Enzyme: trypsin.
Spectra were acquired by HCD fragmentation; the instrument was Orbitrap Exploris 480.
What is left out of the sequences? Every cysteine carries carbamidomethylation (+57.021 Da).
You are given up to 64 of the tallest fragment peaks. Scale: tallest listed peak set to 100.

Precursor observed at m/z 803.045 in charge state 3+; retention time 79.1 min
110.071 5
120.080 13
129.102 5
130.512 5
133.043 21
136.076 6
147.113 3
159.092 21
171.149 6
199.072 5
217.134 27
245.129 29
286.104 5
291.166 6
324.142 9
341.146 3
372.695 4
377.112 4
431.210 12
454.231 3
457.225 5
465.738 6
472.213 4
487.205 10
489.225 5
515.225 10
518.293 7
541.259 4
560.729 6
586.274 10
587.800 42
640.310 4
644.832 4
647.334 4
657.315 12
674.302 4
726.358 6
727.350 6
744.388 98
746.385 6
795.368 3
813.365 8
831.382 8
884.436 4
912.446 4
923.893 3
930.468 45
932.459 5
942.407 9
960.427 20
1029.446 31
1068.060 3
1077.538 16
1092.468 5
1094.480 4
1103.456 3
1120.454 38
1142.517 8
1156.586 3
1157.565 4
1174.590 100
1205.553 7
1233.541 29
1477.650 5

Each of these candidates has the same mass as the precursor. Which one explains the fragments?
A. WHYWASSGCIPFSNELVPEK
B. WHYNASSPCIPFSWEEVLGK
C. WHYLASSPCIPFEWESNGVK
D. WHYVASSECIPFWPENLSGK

D, i.e. WHYVASSECIPFWPENLSGK. Ion types: b and y; matched: 3 for A, 5 for B, 3 for C and 21 for D.

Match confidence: secure, 99%
Peak labels:
110.071 Imm-H
120.080 Imm-F
129.102 y1-H2O
133.043 Imm-C(cam)
136.076 Imm-Y
147.113 y1
159.092 Imm-W
217.134 internal-PF-CO
245.129 internal-PF
291.166 y3
324.142 b2
341.146 internal-PEN
372.695 y7++
377.112 internal-SEC
431.210 internal-PFW
454.231 internal-PENL
457.225 y8-NH3++
465.738 y8++
487.205 b3
518.293 y5
541.259 internal-PENLS
560.729 b9++
586.274 b4
587.800 y10++
647.334 y6
657.315 b5
727.350 y7-NH3
744.388 y7
813.365 b7-H2O
831.382 b7
912.446 y8-H2O
930.468 y8
942.407 b8-H2O
960.427 b8
1077.538 y9
1120.454 b9
1156.586 y10-H2O
1157.565 y10-NH3
1174.590 y10
1233.541 b10
1477.650 b12